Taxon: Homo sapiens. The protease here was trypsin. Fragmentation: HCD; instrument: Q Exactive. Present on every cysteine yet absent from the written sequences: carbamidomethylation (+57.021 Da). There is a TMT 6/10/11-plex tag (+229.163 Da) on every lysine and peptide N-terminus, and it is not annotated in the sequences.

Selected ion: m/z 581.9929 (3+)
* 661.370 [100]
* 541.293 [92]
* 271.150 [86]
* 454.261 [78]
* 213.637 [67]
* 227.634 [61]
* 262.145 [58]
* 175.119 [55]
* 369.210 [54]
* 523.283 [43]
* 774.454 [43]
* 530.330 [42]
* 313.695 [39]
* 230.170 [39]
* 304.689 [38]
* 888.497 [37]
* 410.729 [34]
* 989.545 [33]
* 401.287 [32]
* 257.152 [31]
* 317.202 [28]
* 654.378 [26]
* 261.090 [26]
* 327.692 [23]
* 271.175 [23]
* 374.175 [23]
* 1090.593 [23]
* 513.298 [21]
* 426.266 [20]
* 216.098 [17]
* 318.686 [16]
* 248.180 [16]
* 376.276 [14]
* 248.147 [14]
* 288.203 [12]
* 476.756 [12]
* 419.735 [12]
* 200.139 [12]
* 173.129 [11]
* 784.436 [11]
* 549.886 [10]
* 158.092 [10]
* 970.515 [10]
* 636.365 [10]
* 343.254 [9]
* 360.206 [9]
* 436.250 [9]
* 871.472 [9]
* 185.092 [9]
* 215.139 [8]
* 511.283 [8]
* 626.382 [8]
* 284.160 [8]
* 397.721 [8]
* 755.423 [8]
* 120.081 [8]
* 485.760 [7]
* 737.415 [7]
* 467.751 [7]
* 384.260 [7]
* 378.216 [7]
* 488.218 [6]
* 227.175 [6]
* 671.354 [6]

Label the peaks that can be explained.
y1 = 175.12 | y2 = 288.20 | y3 = 401.29 | y4 = 530.33 | y5 = 661.37 | y6 = 774.45 | y7 = 888.50 | y8 = 989.55 | y9 = 1090.59 | b1 = 317.20 | b2 = 454.26 | b2++ = 227.63 | b3 = 541.29 | b3++ = 271.15 | b4 = 654.38 | b4++ = 327.69 | b5 = 755.42 | b5++ = 378.22 | b7 = 970.52 | b7++ = 485.76 | y1-NH3 = 158.09 | y2-NH3 = 271.18 | y3-NH3 = 384.26 | y4-NH3++ = 257.15 | y7-NH3 = 871.47 | b2-H2O = 436.25 | b3-H2O = 523.28 | b3-H2O++ = 262.15 | b4-H2O = 636.37 | b4-H2O++ = 318.69 | b5-H2O = 737.42 | b5-H2O++ = 369.21 | b6-H2O++ = 419.74 | b7-H2O++ = 476.76 | a2 = 426.27 | a3 = 513.30 | a4 = 626.38 | int(LT) = 215.14 | int(TN) = 216.10 | int(IL) = 227.18 | int(ME) = 261.09 | int(IME) = 374.18 | int(NIME) = 488.22 | cleaved tag = 230.17

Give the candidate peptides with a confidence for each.
SHSLTTNIMEILR
Chance of being right: 0.99

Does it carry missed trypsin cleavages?
No.

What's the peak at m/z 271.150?
The signal at m/z 271.150 is annotated b3++: the first 3 residues (SHS), charge 2+.

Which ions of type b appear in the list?
b1, b2, b3, b4, b5 and b7.

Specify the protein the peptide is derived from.
Fibrinogen alpha chain (FGA, P02671), residues 102 to 114.